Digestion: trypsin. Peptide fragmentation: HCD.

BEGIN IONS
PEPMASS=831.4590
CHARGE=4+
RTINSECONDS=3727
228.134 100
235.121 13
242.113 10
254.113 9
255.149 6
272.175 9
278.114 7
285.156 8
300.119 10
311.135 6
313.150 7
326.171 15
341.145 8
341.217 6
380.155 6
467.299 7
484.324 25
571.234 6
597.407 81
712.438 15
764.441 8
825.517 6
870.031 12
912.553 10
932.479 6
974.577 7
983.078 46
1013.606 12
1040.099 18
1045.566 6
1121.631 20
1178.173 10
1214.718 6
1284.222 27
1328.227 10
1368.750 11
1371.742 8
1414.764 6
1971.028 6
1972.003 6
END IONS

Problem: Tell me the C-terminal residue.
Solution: Arginine (R)

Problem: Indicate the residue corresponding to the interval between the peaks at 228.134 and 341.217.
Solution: Between the peaks lies a gap of 113.083, matching leucine or isoleucine (L/I), for which the residue mass is 113.084.

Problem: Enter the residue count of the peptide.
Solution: Residue count: 31.

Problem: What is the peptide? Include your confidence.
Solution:
1. LNIGPSSSPDIYNPEAGRIKTVTSLDLPVLR (99%)

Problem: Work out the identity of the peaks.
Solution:
228.134	b2
597.407	y5
983.078	y18²⁺
1284.222	y23²⁺
484.324	y4
1121.631	y20²⁺
1040.099	y19²⁺
326.171	internal PDI
712.438	y6
1013.606	y9
870.031	y16²⁺
1178.173	y21²⁺
912.553	y8
242.113	internal GPS
300.119	internal SPD
341.145	internal NPE
285.156	internal NIG
467.299	y4-NH3
278.114	internal YN
571.234	internal PSSSPD
1414.764	y26²⁺
825.517	y7
341.217	b3

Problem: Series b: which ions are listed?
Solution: b2 and b3.

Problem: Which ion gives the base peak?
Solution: m/z 228.134 is due to b2, that is, the first 2 residues (LN), charge 1+.